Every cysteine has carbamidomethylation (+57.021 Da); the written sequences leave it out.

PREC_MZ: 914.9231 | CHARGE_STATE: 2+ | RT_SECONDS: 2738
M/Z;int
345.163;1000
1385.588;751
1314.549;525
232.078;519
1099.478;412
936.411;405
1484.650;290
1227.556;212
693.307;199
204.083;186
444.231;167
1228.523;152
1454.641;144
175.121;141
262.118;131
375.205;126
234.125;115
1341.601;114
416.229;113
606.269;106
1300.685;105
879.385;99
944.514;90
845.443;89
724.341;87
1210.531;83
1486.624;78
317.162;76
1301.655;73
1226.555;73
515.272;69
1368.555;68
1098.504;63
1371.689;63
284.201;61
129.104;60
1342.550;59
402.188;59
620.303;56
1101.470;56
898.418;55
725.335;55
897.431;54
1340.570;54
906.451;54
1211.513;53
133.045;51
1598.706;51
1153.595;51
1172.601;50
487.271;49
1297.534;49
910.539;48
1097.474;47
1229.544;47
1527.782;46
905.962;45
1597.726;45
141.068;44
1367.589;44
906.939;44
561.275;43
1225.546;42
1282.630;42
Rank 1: CALVASQYGWSGNMER - secure
Modified residues: only the fixed ones
Elemental formula: C77H117N23O25S2
Calculated monoisotopic mass: 1827.8032 Da
Explained intensity: 65%
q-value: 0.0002
Observed mass: 1827.832 Da
Identified fragments: 133.05: a1 | 175.12: y1 | 204.08: a2 | 232.08: b2 | 284.20: int. ALV | 317.16: a3 | 345.16: b3 | 444.23: b4 | 487.27: a5 | 515.27: b5 | 606.27: y5 | 693.31: y6 | 879.39: y7 | 936.41: y8 | 1099.48: y9 | 1227.56: y10 | 1297.53: y11-NH3 | 1314.55: y11 | 1367.59: y12-H2O | 1368.56: y12-NH3 | 1385.59: y12 | 1484.65: y13 | 1597.73: y14

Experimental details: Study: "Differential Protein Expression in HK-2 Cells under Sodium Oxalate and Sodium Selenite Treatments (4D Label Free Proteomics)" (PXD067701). In terms of species, the sample is from Homo sapiens. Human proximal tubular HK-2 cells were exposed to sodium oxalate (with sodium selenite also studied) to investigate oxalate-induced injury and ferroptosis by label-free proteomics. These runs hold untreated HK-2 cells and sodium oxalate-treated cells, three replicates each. The proteins had been digested by trypsin. Spectra were acquired by HCD fragmentation; the instrument was Q Exactive.